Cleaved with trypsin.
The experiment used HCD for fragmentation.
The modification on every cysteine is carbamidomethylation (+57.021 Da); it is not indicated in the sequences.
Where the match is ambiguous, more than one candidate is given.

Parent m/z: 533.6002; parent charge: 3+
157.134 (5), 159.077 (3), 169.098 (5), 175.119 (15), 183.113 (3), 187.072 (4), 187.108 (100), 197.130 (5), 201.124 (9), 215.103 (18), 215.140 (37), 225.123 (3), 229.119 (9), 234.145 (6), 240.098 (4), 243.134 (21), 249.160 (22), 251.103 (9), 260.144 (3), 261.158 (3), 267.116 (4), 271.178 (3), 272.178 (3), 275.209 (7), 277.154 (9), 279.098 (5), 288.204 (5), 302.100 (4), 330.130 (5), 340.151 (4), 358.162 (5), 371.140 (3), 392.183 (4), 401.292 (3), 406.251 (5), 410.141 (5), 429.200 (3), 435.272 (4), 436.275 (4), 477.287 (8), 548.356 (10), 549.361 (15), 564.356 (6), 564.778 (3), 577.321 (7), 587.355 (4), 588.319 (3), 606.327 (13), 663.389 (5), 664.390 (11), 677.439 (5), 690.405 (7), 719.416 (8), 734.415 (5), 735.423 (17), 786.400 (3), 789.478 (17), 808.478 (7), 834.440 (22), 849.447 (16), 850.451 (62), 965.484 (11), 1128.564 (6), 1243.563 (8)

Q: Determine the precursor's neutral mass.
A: With 1.00728 as the proton mass, (m/z − 1.00728) × 3 = 1597.779 Da.

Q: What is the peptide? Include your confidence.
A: LELDYMDIEAMKK (confidence 99%)

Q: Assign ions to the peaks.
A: a2 215.140 | y7 834.440 | b2 243.134 | y5 606.327 | y8 965.484 | y6 719.416 | y4 477.287 | y2 275.209 | y3 406.251 | internal-ELD 358.162 | internal-DYM 410.141 | internal-ELD-H2O 340.151 | internal-LDY 392.183 | y9++ 564.778 | y5-H2O 588.319 | internal-DIEA 429.200 | b2-H2O 225.123
Likely interfering peptide: DVDADLFIR, charge 2, m/z 532.28; its peaks: y1 175.119 | b2 215.103 | y2 288.204 | b3 330.130 | y3 435.272 | y4 548.356 | y5 663.389 | y7 849.447